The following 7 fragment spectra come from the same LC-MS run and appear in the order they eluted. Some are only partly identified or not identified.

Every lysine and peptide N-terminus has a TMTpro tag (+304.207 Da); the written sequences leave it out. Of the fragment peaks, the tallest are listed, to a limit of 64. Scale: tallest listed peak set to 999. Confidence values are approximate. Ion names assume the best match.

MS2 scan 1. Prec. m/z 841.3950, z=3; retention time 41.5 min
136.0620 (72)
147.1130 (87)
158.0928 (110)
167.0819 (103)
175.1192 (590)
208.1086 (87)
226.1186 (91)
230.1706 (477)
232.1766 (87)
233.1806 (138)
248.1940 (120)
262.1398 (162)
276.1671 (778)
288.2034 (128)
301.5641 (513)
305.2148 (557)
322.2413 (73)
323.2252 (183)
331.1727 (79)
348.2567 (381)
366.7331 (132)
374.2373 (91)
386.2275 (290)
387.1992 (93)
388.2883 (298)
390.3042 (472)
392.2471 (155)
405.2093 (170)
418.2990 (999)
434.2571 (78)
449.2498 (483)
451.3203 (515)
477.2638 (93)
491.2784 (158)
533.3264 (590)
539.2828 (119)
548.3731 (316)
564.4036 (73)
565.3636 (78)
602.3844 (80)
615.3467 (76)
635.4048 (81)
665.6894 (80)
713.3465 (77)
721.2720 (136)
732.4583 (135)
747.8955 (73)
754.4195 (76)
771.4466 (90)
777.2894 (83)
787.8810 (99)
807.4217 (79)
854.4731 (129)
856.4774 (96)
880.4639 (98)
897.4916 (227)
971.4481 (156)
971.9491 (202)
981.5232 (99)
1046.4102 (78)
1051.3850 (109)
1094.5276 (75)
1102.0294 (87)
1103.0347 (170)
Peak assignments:
158.0928 y1-NH3
175.1192 y1
276.1671 y2
305.2148 cleaved tag
386.2275 y6^2+
387.1992 y3-H2O
390.3042 a1
405.2093 y3
418.2990 b1
449.2498 y8-H3PO4^2+
602.3844 b3
754.4195 y6-NH3
771.4466 y6
897.4916 y8-H3PO4
Hits:
1. LPSSSSEM[Oxidation]GSQDGS[Phospho]PLRETR as its M+1 isotope, probability 70%

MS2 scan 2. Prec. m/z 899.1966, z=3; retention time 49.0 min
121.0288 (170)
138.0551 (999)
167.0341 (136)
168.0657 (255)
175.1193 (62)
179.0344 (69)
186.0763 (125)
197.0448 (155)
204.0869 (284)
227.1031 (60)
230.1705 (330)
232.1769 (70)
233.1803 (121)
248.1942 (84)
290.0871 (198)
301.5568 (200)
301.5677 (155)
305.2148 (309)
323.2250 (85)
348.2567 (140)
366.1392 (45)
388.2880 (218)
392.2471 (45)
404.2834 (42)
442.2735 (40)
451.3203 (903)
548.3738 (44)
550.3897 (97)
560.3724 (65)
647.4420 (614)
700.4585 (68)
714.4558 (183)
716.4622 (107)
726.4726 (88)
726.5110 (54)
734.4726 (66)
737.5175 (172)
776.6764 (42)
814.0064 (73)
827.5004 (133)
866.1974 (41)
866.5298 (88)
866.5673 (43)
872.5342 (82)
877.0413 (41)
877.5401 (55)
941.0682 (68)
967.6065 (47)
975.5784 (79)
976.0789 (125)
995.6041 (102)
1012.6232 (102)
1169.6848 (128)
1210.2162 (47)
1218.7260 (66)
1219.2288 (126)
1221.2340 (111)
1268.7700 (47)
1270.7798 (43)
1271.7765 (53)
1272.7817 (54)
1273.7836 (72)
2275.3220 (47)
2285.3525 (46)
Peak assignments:
305.2148 cleaved tag
451.3203 y1
550.3897 y2
647.4420 y3
714.4558 b4^2+
716.4622 y4-H3PO4
737.5175 b1
827.5004 b6^2+
866.1974 prec-H3PO4^3+
866.5298 prec-H3PO4^3+ M+1
866.5673 b2
877.0413 b7^2+
877.5401 b7^2+ M+1
941.0682 b8^2+
967.6065 a3
975.5784 b9-H3PO4^2+
976.0789 b9-H3PO4^2+ M+1
995.6041 b3
1169.6848 y8-H3PO4
Hits:
1. KEEKPEVQS[Phospho]PVK as its M+1 isotope, probability 99%
Chemical formula: C93[13C]28H205N20[15N]8O36P
Bonds covered: 10 of 11
Order not shown by the fragments: P5-E6

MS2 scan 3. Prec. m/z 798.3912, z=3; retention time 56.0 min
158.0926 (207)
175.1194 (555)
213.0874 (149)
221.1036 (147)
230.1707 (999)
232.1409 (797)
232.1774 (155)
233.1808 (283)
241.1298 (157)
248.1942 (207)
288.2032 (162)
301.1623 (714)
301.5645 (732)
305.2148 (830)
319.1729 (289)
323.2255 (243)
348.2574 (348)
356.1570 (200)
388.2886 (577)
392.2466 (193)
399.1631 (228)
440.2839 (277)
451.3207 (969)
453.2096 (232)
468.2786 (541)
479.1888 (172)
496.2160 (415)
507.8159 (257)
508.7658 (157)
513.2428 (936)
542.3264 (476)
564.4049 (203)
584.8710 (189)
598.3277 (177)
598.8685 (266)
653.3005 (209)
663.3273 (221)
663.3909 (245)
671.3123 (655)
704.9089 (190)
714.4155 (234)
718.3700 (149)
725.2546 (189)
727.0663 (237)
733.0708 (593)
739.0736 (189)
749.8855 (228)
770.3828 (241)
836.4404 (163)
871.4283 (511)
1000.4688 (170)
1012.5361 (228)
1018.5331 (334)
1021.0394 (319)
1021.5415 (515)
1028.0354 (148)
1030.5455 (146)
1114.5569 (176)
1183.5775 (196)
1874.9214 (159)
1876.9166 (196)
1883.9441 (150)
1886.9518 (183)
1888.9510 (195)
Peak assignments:
158.0926 y1-NH3
175.1194 y1
232.1409 y2
301.1623 y3-H3PO4
305.2148 cleaved tag
440.2839 a1
468.2786 b1
507.8159 b3^2+
513.2428 y5-H3PO4
542.3264 b4-H3PO4^2+
598.8685 b5-H3PO4^2+
663.3909 b6-H3PO4^2+
671.3123 y7-H3PO4
770.3828 y8-H3PO4
871.4283 y9-H3PO4
1000.4688 y10-H3PO4
Hits:
1. YKNS[Phospho]LETVGTPDS[Phospho]GR as its M+1 isotope, probability 65%

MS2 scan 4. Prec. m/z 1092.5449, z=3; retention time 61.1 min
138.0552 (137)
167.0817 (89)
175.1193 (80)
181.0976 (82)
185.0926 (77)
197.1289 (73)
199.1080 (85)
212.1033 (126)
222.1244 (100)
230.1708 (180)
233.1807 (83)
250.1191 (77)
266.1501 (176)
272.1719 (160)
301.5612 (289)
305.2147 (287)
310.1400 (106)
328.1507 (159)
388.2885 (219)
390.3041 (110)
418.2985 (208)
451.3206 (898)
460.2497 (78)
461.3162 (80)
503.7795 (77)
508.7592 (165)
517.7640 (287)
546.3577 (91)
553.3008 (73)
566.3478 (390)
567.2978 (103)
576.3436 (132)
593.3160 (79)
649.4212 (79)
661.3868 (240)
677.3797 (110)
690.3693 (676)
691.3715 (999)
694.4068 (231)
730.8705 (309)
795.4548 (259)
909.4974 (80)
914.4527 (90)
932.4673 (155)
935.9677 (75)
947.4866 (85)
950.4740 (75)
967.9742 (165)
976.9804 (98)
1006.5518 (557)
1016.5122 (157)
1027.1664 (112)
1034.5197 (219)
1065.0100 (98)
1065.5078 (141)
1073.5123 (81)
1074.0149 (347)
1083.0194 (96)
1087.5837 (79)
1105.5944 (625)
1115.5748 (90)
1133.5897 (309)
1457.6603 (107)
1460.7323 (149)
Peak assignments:
167.0817 int SP-H2O
181.0976 int PT-H2O
185.0926 int SP
197.1289 int VP
199.1080 int PT
212.1033 int PN
305.2147 cleaved tag
310.1400 int PTE-H2O
328.1507 int PTE
451.3206 y1
461.3162 b1
503.7795 y6^2+
508.7592 b7-H2O^2+
517.7640 b7^2+
566.3478 y2
567.2978 b8^2+
576.3436 b2
677.3797 y3-NH3
691.3715 b3
694.4068 y3
730.8705 b11^2+
795.4548 y4
909.4974 y5
947.4866 b6
1006.5518 y6
1016.5122 b7-H2O
1034.5197 b7
1105.5944 a8
1115.5748 b8-H2O
1133.5897 b8
1460.7323 b11
Hits:
1. RDDGQASVPTEISGTSPVS[Phospho]PNTQDK as its M+1 isotope, probability 65%
2. RDDGQASVPTEISGTS[Phospho]PVSPNTQDK as its M+1 isotope, probability 25%
3. RDDGQASVPTEISGT[Phospho]SPVSPNTQDK as its M+1 isotope, probability 5%

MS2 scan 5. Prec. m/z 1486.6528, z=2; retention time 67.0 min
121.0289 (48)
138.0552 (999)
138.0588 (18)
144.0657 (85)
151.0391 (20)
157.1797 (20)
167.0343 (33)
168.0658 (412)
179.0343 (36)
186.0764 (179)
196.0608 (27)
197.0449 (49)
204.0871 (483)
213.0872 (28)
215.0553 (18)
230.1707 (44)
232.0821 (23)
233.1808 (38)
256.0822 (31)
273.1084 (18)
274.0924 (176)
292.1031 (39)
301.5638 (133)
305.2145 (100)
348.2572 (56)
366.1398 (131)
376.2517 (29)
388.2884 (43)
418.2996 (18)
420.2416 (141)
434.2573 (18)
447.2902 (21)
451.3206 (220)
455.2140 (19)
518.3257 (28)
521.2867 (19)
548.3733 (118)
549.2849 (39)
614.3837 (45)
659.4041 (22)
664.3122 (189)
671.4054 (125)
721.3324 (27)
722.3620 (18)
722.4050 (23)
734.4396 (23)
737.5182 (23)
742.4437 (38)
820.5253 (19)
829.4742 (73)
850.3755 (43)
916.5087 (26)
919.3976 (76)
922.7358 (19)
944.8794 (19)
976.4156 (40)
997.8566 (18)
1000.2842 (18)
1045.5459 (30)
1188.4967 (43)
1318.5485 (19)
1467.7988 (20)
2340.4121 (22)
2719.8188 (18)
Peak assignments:
305.2145 cleaved tag
420.2416 b1
451.3206 y1
455.2140 int PDLE
521.2867 a2
549.2849 b2
614.3837 y2
664.3122 b3
671.4054 y3
721.3324 b4
742.4437 y4
829.4742 y5
850.3755 b5
916.5087 y6
919.3976 b6-H3PO4
976.4156 b7-H3PO4
1045.5459 y7
1188.4967 b9-H3PO4
Hits:
1. DEDGES[Phospho]GPDEGPDLEESSAGYK as its M+1 isotope, probability 99%
Chemical formula: C108[13C]14H186N25[15N]4O54P
Bonds covered: 12 of 21
Order not shown by the fragments: S6-E15

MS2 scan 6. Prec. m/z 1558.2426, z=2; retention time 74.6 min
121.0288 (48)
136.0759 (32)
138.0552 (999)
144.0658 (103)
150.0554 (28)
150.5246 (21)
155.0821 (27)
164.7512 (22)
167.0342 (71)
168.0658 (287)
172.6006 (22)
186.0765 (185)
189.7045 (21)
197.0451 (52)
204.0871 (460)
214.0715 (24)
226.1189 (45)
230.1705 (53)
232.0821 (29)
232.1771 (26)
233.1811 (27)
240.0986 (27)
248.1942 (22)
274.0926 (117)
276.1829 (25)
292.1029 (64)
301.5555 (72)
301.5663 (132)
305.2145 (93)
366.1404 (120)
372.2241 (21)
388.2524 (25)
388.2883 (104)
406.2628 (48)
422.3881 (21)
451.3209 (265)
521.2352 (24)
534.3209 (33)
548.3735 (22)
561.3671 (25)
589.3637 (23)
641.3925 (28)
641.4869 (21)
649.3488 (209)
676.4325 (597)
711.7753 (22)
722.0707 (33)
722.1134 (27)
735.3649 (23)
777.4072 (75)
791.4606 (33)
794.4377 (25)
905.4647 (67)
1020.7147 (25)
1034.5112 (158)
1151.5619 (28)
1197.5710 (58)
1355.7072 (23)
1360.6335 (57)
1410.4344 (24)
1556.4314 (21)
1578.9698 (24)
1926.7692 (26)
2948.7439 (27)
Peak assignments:
136.0759 Y immonium
226.1189 int PGA
305.2145 cleaved tag
406.2628 b1
451.3209 y1
534.3209 b2
561.3671 y2-H2O
649.3488 b3
676.4325 y3
777.4072 b4
791.4606 y4
905.4647 b5
1034.5112 b6
1197.5710 b7
1355.7072 y10-H2O
1360.6335 b8
Hits:
1. TQDQQEYYVTT[Phospho]PGAEVEDPQK as its M+1 isotope, probability 65%
2. TQDQQEYYVT[Phospho]TPGAEVEDPQK as its M+1 isotope, probability 30%

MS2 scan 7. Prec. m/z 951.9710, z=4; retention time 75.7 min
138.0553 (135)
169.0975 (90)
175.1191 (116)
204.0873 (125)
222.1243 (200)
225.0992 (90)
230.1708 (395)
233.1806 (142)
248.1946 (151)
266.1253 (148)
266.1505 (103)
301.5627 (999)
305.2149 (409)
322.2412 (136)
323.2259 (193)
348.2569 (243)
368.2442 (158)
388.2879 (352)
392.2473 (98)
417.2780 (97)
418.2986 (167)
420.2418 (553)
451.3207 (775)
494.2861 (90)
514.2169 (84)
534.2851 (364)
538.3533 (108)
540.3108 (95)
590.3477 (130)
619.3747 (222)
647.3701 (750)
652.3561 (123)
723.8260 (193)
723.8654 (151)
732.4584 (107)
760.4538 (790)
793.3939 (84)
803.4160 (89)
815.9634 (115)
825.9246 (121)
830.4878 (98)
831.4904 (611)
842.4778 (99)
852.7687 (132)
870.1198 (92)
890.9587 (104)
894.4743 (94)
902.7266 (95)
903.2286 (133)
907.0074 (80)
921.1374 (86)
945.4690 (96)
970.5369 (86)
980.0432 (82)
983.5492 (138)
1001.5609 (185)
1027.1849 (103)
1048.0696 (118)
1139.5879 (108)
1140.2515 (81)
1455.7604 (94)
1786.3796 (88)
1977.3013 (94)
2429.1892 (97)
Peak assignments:
225.0992 int SH
266.1253 int HQ
305.2149 cleaved tag
368.2442 y3^2+
392.2473 a1
420.2418 b1
451.3207 y1
534.2851 b2
540.3108 y7-H3PO4^2+
619.3747 a3
647.3701 b3
652.3561 y9-H3PO4^2+
732.4584 a4
760.4538 b4
815.9634 y12-H3PO4^2+
825.9246 b13-H3PO4^2+
831.4904 b5
1001.5609 b7-H3PO4
1048.0696 y16-H3PO4^2+
Hits:
1. DNIIATS[Phospho]PVDSNHQQATLLSHTSSS[Phospho]QRK as its M+1 isotope, probability 30%
2. DNIIATS[Phospho]PVDSNHQQATLLSHT[Phospho]SSSQRK as its M+1 isotope, probability 15%
3. DNIIATS[Phospho]PVDSNHQQATLLSHTS[Phospho]SSQRK as its M+1 isotope, probability 15%
4. DNIIATS[Phospho]PVDSNHQQATLLSHTSS[Phospho]SQRK as its M+1 isotope, probability 5%

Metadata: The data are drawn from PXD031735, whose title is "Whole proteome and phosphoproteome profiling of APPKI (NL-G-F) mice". organism=Mus musculus. Brain proteome and phosphoproteome of APP knock-in (NL-G-F) mice were profiled with TMT labelling and compared with wild type controls to understand molecular changes in amyloid pathology. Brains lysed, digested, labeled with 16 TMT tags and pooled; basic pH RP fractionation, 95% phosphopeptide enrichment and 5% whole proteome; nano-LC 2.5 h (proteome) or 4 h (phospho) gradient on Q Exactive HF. Sample details: material: brain. The enzyme used for digestion was trypsin. The peptide ions were fragmented by HCD; the mass spectrometer was Q Exactive HF.